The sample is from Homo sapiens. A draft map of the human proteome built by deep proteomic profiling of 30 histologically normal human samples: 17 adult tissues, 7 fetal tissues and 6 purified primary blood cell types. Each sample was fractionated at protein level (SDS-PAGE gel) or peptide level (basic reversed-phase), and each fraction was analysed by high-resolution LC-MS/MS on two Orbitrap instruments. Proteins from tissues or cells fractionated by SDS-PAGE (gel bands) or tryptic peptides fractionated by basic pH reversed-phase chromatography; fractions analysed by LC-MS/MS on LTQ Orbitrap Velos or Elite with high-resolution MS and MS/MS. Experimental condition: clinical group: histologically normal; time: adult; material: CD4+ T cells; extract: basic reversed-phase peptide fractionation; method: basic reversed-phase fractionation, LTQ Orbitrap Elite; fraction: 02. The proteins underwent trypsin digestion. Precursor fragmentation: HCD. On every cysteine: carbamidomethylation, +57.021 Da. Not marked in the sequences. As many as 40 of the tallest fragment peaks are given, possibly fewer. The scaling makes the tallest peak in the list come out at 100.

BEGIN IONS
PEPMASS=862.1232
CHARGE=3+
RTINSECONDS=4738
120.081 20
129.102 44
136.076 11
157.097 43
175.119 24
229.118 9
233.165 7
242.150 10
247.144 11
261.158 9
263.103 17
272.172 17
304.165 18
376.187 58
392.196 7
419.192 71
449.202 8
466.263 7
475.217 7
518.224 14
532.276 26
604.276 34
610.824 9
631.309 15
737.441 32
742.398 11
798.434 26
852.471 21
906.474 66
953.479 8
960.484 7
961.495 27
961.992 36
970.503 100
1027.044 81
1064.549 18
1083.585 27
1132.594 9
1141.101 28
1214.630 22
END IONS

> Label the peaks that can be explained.
y1 +R 175.119; y6 737.441; y7 +D 852.471; y9 +PD 1064.549; y10(2+) +R 610.824; y13(2+) +LYV 798.434; y15(2+) +SE 906.474; y16(2+) +Q 970.503; y17(2+) +I 1027.044; y18(2+) +L 1083.585; y19(2+) +D 1141.101; y20(2+) +F 1214.630; b1 +(carb)-L 157.097; b2 +F 304.165; b3 +D 419.192; b4 +L 532.276; y16-H2O(2+) 961.495; y16-NH3(2+) 961.992; y19-NH3(2+) 1132.594; a1 129.102; internal DL 229.118; internal IQ 242.150; internal FD 263.103; internal FDL 376.187; Imm-F 120.081; Imm-Y 136.076

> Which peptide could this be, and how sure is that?
(carb)-LFDLIQSELYVRPDDVHVNIR
Confidence: 0.99
Runners-up: none

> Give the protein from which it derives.
RanBP2-like and GRIP domain-containing protein 3 (RGPD3, A6NKT7), residues 150 to 170; it is shared, with other genes numbering 4.

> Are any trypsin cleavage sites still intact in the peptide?
No missed sites.

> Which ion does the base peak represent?
The peak at m/z 970.503 is assigned to y16(2+), which represents the last 16 residues (QSELYVRPDDVHVNIR), charge 2+.

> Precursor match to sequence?
Theory gives m/z 862.1221; the error is then +1.3 ppm.